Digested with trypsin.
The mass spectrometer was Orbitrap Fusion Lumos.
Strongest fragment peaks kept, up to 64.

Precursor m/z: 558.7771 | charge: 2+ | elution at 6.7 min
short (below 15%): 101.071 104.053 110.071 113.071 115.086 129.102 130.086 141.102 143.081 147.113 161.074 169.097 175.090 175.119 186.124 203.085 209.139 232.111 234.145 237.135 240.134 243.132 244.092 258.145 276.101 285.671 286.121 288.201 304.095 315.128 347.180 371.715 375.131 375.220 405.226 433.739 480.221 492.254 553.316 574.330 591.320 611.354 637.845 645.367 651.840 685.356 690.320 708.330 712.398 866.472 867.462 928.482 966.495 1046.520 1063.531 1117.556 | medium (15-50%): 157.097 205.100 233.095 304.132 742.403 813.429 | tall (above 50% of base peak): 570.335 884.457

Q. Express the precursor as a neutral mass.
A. 1115.540 Da = 2 × (m/z − 1.00728).

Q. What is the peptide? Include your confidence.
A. TMAAGDPANLR (99%)

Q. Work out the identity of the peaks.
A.
- y5, 570.335
- y9, 884.457
- a2, 205.100
- b2, 233.095
- b3, 304.132
- y1, 175.119
- int PA-CO, 141.102
- int AAGD, 315.128
- y6, 685.356
- y5^2, 285.671
- int AA-CO, 115.086
- int AA, 143.081
- int MA, 203.085
- int MA-CO, 175.090
- b3-H2O, 286.121
- int AGD, 244.092
- imm M, 104.053
- int PA, 169.097
- y2, 288.201

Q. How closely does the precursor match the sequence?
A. Calculated m/z 558.7769 implies an error of +0.3 ppm.